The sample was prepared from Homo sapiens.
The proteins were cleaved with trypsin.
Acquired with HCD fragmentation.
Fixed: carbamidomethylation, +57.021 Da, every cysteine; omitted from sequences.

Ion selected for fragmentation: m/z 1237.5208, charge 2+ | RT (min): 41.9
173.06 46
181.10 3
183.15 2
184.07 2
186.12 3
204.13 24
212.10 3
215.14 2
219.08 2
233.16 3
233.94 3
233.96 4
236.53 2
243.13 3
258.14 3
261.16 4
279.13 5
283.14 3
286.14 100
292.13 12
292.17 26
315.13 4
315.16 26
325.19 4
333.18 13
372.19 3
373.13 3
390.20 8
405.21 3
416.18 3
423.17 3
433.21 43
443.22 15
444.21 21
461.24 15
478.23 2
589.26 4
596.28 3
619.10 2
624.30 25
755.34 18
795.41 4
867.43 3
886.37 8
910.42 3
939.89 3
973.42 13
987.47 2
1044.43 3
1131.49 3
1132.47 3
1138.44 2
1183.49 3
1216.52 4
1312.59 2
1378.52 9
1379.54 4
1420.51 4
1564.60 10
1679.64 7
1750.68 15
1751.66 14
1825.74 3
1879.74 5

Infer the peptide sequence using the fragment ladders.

For the precursor at m/z 1237.5208 in charge state 2+, the neutral mass is 2473.027 Da.

Beginning at water plus a proton (19.018), read the y ions from the C-terminus:
y2 204.13: +185.11 = tentatively G + K, order unknown
y3 333.18: +129.05 = E
y4 461.24: +128.06 = Q
y5 624.30: +163.06 = Y
y6 755.34: +131.04 = M
y7 886.37: +131.03 = M
y8 973.42: +87.05 = S
y10 1131.49: +158.07 = tentatively A + S, or G + T, order unknown
y? 1564.60: +433.11 = a gap (residues unknown)
y? 1679.64: +115.04 = D
y? 1750.68: +71.04 = A
Remainder from the last y ion to MH+: 723.35 = a gap (residues unknown)

b series, read from the N-terminus, starting from a proton (1.007):
b? 173.06: +172.05 = tentatively D + G, order unknown
b? 286.14: +113.08 = L/I
b? 433.21: +147.07 = F
b? 596.28: +163.07 = Y
b? 795.41: +199.13 = tentatively A + K, order unknown
b? 910.42: +115.01 = D

b 596.28 plus y 1750.68 differs from the neutral mass plus two protons by 128.08 = K

The steps fix <172.05>LFYKAD<433.11><158.07>SMMYQE<185.11>, where a mass stands for residues that they leave open. Mass does not tell L from I, so L stands for either.

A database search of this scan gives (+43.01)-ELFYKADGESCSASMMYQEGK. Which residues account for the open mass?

172.05 = (+43.01)-E (calculated 172.048)
433.11 = GESC(+57.02) (calculated 433.127)
158.07 = SA (calculated 158.069)
185.11 = GK (calculated 185.116)
Total: 2473.024 Da calculated, 2473.027 Da from the precursor.

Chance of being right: 0.99
Ion assignments: 173.06: b1, 186.12: y2-H2O, 204.13: y2, 219.08: internal SM, 233.16: internal LF-CO, 258.14: a2, 261.16: internal LF, 286.14: b2, 292.13: internal YQ, 292.17: internal YK, 315.13: internal QEG, 315.16: y3-H2O, 333.18: y3, 405.21: a3, 423.17: internal MYQ, 433.21: b3, 443.22: y4-H2O, 444.21: y4-NH3, 461.24: y4, 478.23: internal YKAD, 596.28: b4, 624.30: y5, 755.34: y6, 795.41: b6, 886.37: y7, 910.42: b7, 939.89: y17²⁺, 973.42: y8, 1044.43: y9, 1131.49: y10, 1378.52: y12, 1564.60: y14, 1679.64: y15, 1750.68: y16